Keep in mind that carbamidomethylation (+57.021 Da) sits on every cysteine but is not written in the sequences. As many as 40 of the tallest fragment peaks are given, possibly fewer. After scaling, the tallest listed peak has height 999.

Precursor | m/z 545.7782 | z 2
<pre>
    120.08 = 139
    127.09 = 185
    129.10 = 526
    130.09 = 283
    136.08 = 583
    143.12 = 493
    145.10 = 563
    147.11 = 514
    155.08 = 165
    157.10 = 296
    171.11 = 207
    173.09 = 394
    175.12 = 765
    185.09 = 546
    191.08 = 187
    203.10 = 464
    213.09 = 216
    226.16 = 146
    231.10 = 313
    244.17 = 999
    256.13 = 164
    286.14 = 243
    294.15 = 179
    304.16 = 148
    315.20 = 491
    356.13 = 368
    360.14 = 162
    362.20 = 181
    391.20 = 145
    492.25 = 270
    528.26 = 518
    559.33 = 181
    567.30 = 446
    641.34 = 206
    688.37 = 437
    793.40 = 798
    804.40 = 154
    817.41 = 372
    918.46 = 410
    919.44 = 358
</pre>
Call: ATTEEMIAPK - 99%
Chemical formula: C46H79N11O17S
Calculated mass: 1089.5376 Da
Precursor error: +3.9 ppm
Cleavages seen: 7 of 9
Neutral mass: 1089.542 Da
Residues whose order the peaks leave open: A1-T2, M6-I7
Interpreted peaks:
129.10	y1-18
130.09	y1-17
145.10	a2
147.11	y1
155.08	b2-18
173.09	b2
226.16	y2-18
244.17	y2
256.13	b3-18
315.20	y3
360.14	int. TEE
559.33	y5
688.37	y6
817.41	y7
918.46	y8

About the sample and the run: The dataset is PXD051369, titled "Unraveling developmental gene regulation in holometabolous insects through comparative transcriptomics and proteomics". The sample material stems from Bombyx mori. The sample: material: whole animal; time: pupa, day 3 post-pupation; stage: pupa. Protein digestion was performed with trypsin. Setup: Orbitrap Exploris 480, HCD.